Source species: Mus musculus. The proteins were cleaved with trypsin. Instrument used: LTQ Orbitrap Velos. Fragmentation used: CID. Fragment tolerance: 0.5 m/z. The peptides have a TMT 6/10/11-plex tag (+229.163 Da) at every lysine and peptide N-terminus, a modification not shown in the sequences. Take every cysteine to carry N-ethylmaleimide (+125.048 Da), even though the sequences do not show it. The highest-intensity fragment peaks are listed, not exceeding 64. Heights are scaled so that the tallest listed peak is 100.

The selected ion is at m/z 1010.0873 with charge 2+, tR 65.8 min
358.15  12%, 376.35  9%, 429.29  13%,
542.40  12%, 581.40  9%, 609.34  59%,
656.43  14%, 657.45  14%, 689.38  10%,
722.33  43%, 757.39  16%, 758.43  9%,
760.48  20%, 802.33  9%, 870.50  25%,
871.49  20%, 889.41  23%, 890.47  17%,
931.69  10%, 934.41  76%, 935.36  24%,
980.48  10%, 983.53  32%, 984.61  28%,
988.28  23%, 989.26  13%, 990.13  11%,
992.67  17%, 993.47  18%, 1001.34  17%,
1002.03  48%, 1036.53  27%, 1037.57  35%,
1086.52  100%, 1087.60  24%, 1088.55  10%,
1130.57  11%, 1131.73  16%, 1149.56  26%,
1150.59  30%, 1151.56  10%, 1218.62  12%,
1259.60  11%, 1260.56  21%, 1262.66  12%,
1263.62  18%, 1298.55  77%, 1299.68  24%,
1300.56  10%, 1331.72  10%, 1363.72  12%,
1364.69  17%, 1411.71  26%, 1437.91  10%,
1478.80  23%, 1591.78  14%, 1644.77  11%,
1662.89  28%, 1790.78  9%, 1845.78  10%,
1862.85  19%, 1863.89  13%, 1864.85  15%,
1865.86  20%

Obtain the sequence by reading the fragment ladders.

The neutral mass calculated from the precursor m/z 1010.0873 and charge 2+ is 2018.160 Da.

With water plus a proton (19.018) as the starting point, the y ladder from the C-terminus reads:
y1 376.35: +357.33 = K(+229.16)
y? 760.48: +384.13 = possibly C(+125.05) + R
y? 889.41: +128.93 = E
y? 1036.53: +147.12 = F
y? 1149.56: +113.03 = L/I
y? 1262.66: +113.10 = L/I
y? 1363.72: +101.06 = T
Last y ion to whole peptide (MH+): 655.45 = a gap, not read here

b ions: N-terminus first, starting mass one proton (1.007):
b1 358.15: +357.14 = Q with the terminal +229.16
b2 429.29: +71.14 = A
b3 542.40: +113.11 = L/I
b4 656.43: +114.03 = N
b5 757.39: +100.96 = T
b6 870.50: +113.11 = L/I
b7 983.53: +113.03 = L/I
b8 1130.57: +147.04 = F
b9 1259.60: +129.03 = E

The steps fix QALNTLLFE(384.13 Da)K, where a mass stands for residues that they leave open. Read L as L or I.

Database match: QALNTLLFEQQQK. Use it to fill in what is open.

The gap of 384.13 is QQQ, calculated 384.176.
Total: 2018.157 Da calculated, 2018.160 Da from the precursor.

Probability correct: 99%
Peak assignments:
358.15,b(1)
376.35,y(1)
429.29,b(2)
542.40,b(3)
656.43,b(4)
757.39,b(5)
758.43,b(5) 13C
760.48,y(4)
870.50,b(6)
889.41,y(5)
983.53,b(7)
1001.34,p-H2O++
1002.03,p-NH3++
1036.53,y(6)
1130.57,b(8)
1149.56,y(7)
1259.60,b(9)
1262.66,y(8)
1363.72,y(9)